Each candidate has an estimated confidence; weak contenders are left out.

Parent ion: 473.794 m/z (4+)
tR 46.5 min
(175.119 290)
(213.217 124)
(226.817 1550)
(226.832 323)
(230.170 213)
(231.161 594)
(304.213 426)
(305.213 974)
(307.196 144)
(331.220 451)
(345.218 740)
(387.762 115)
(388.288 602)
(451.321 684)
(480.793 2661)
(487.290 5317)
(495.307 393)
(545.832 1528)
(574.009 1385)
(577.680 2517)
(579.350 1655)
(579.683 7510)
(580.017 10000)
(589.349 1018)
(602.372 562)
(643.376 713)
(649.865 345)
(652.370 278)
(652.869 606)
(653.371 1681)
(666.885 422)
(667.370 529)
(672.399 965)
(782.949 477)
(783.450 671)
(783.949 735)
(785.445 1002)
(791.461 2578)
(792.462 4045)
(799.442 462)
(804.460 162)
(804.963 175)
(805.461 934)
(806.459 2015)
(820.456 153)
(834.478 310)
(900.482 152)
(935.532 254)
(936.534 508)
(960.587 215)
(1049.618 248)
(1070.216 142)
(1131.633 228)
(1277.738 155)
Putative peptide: [+304.2071]-RVEITGPVERK[+304.2071]
Match confidence: 0.99
Modifications: a TMTpro tag on the N-terminus and a TMTpro tag on K11
Theoretical neutral mass: 1891.1500 Da
Cleavages seen: 8 of 10
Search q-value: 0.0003
Observed mass: 1891.147 Da
Peak assignments:
mz,ion
231.16,b1 2+
304.21,y2 2+
305.21,intact tag
345.22,b3 2+
451.32,y1
480.79,b6 2+
495.31,y6 2+
545.83,y7 2+
602.37,y8 2+
643.38,b9 2+
666.89,y9 2+
672.40,b3-NH3
960.59,b6

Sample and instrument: enzyme=trypsin. Acquired on Orbitrap Fusion Lumos.